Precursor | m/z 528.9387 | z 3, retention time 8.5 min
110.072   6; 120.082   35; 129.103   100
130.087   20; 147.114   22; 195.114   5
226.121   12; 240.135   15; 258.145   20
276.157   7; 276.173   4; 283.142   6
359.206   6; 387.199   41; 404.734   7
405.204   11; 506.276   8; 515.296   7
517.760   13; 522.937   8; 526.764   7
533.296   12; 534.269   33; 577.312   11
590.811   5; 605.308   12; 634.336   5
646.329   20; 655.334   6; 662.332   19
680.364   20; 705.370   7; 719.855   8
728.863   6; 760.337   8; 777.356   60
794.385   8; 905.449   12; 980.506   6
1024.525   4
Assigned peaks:
y1-H2O	129.103
b7	777.356
b3	387.199
imm(F)	120.082
b4	534.269
y1	147.114
y1-NH3	130.087
y5	680.364
y2-H2O	258.145
b11-H2O^2+	646.329
b6	662.332
b9-H2O^2+	517.760
b8	905.449
b5	605.308
y4	533.296
y3	405.204
a5	577.312
b7-NH3	760.337
prec-H2O^3+	522.937
b12^2+	719.855
a4	506.276
b9^2+	526.764
y2	276.157
y6^2+	404.734
b11^2+	655.334
y8	980.506
a3	359.206
a6	634.336
b10^2+	590.811
internal KF	276.173
Proposed sequence: RTEFAGDKFKEEK
Confidence: 0.99
Close rivals: -
PTMs: none
Molecular formula: C70H109N19O23
Monoisotopic mass: 1583.7944 Da
Error: -0.1 ppm
Bonds covered: 10 of 12
Source protein: Mitochondrial import inner membrane translocase subunit TIM44 (TIMM44, O43615)
Location: 210-222
Organism: Homo sapiens
Order not shown by the fragments: R1-E3

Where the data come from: Sample: Homo sapiens. enzyme=trypsin. Fragment ions were generated by HCD.